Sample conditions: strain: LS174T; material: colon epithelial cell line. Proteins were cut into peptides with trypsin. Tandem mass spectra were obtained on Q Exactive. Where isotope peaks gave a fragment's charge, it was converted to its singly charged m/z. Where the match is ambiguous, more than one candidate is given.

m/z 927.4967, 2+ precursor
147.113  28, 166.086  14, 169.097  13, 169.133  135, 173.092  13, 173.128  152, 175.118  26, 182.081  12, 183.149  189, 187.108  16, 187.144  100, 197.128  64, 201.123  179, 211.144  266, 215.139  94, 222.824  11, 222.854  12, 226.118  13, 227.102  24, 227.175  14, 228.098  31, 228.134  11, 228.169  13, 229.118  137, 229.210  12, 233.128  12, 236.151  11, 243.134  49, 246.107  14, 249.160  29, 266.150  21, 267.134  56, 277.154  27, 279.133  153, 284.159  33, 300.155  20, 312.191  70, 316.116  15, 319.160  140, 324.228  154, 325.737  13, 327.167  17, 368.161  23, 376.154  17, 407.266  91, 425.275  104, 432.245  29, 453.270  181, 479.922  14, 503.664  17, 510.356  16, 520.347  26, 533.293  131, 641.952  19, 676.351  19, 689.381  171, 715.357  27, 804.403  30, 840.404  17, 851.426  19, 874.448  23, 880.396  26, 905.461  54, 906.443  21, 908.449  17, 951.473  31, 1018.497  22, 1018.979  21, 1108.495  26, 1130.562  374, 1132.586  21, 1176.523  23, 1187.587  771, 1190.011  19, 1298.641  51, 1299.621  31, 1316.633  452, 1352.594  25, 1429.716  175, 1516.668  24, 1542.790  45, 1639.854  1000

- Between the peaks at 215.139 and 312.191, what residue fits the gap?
  Gap 97.052: proline (P), residue mass 97.053.

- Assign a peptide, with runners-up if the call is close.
  * TLPLLEGPQTDGVTIGDK - 99%

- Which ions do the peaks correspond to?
  - y1, 147.113
- y3, 319.160
- y4, 432.245
- y5, 533.293
- y7, 689.381
- y8, 804.403
- y9, 905.461
- y11, 1130.562
- y12, 1187.587
- y13, 1316.633
- y14, 1429.716
- y14 2+, 715.357
- y15, 1542.790
- y16, 1639.854
- b2, 215.139
- b3, 312.191
- b4, 425.275
- b2-H2O, 197.128
- b4-H2O, 407.266
- b5-H2O, 520.347
- a2, 187.144
- VT-CO internal, 173.128
- LP-CO internal, 183.149
- VT internal, 201.123
- LP internal, 211.144
- PQ internal, 226.118
- LL internal, 227.175
- LE internal, 243.134
- LEG internal, 300.155
- LPL internal, 324.228
- PQT internal, 327.167
- PLLE internal, 453.270

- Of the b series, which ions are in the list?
  b2, b3 and b4.

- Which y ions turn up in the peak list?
  y1, y3, y4, y5, y7, y8, y9, y11, y12, y13, y14, y15 and y16.